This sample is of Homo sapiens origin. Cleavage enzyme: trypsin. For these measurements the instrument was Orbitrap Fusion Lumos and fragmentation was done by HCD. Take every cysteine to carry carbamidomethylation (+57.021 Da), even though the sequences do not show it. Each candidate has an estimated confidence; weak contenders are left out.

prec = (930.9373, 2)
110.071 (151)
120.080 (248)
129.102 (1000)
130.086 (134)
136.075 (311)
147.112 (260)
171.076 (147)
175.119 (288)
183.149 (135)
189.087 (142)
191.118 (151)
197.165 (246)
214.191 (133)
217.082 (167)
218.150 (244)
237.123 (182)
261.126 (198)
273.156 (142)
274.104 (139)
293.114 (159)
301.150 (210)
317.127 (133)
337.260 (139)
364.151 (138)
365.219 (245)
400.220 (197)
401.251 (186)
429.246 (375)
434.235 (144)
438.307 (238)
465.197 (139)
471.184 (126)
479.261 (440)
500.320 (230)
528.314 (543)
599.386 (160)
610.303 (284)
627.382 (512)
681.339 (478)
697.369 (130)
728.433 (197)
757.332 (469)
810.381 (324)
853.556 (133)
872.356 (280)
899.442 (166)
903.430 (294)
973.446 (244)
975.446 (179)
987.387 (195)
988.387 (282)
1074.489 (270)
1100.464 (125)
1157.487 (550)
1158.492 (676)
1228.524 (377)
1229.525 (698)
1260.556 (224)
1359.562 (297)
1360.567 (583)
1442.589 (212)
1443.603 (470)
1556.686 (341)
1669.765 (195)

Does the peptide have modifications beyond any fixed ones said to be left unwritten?
Yes, it is modified: oxidation on M4.

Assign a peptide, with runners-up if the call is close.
{"KLLM[Oxidation]MAGIDDCYTSAR": "probable"}

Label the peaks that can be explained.
136.075 → Y immonium
175.119 → y(1)
214.191 → a(2)
337.260 → b(3)-H2O
434.235 → y(4)
438.307 → b(4)-CH4SO
757.332 → y(6)
872.356 → y(7)
987.387 → y(8)
1100.464 → y(9)
1157.487 → y(10)
1158.492 → y(10) M+1
1228.524 → y(11)
1359.562 → y(12)

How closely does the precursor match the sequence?
Since the calculated m/z is 930.9363, the error works out to +1.1 ppm.

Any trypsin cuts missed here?
Yes; the enzyme missed 1, after K1.

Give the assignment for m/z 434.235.
m/z 434.235 is identified as y(4), representing the last 4 residues (TSAR), charge 1+.